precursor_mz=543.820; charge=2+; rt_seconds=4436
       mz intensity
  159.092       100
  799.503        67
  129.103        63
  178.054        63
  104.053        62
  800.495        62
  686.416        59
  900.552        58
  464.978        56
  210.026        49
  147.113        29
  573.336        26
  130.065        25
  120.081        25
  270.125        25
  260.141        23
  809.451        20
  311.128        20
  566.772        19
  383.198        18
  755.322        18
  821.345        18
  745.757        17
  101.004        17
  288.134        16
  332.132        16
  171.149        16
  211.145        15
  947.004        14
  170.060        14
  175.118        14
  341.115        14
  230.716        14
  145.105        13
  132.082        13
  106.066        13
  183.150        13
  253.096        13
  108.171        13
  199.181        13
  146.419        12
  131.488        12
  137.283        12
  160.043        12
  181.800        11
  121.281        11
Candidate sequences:
1) WTILNALQK (prob. 0.99)
Monoisotopic mass: 1085.6233 Da
Explained intensity: 38%
Bond coverage: 5 of 8
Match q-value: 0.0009
Protein match: Tetraspanin-19 (TSPAN19, P0C672)
Position in protein: 141-149
Taxon: Homo sapiens
Observed mass: 1085.625 Da
Order not shown by the fragments: N5-Q8
Labelled peaks: 159.092 immonium W; 799.503 y7; 129.103 y1-H2O; 686.416 y6; 900.552 y8; 147.113 y1; 573.336 y5; 270.125 b2-H2O; 260.141 a2; 288.134 b2

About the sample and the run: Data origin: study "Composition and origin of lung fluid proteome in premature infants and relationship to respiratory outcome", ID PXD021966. Sample: Homo sapiens. Sample conditions: material: tracheal aspirate; clinical group: intubated premature infant with lung injury. Digest: trypsin. The instrument was Q Exactive, and the fragmentation method was HCD.